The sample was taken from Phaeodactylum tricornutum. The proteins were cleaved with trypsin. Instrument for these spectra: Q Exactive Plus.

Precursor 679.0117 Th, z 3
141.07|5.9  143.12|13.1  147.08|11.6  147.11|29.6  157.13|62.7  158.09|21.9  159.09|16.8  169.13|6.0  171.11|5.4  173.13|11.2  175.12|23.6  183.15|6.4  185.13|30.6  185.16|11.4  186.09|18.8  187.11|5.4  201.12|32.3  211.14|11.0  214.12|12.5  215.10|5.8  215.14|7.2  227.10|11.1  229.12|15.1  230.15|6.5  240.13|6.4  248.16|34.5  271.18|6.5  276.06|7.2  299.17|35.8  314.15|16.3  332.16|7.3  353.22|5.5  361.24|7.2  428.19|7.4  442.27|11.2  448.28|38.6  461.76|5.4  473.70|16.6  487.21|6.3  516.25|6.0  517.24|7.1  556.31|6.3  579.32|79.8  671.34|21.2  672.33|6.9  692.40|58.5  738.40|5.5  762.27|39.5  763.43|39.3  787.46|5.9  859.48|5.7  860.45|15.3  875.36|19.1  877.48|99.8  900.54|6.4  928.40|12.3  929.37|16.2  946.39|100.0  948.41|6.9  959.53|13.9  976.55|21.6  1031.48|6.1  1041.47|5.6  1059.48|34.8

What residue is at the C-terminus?
Lysine, symbol K.

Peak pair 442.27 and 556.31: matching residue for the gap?
The difference is 114.04, which corresponds to asparagine (N), residue mass 114.04.

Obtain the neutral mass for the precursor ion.
Neutral mass = 3 × (m/z − 1.00728) = 2034.013 Da.

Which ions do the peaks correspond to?
147.11 -> y1 +K | 248.16 -> y2 +T | 361.24 -> y3 +L | 448.28 -> y4 +S | 579.32 -> y5 +M | 692.40 -> y6 +I | 763.43 -> y7 +A | 877.48 -> y8 +N | 976.55 -> y9 +V | 185.13 -> b2 +AL | 442.27 -> b4 +KE | 556.31 -> b5 +N | 671.34 -> b6 +D | 946.39 -> b8 +C[+57.0215]D | 473.70 -> b8²⁺ | 1059.48 -> b9 +L | 230.15 -> y2-H2O | 860.45 -> y8-NH3 | 959.53 -> y9-NH3 | 929.37 -> b8-NH3 | 1041.47 -> b9-H2O | 157.13 -> a2 | 1031.48 -> a9 | 158.09 -> int. NA-CO | 173.13 -> int. SL-CO | 186.09 -> int. NA | 201.12 -> int. SL | 214.12 -> int. VN | 215.14 -> int. LT | 229.12 -> int. DL | 276.06 -> int. DC[+57.0215] | 299.17 -> int. NAI | 314.15 -> int. IMS-H2O | 332.16 -> int. IMS | 487.21 -> int. KEND

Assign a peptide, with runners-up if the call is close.
- ALKENDC[+57.0215]DLVNAIMSLTK | 99%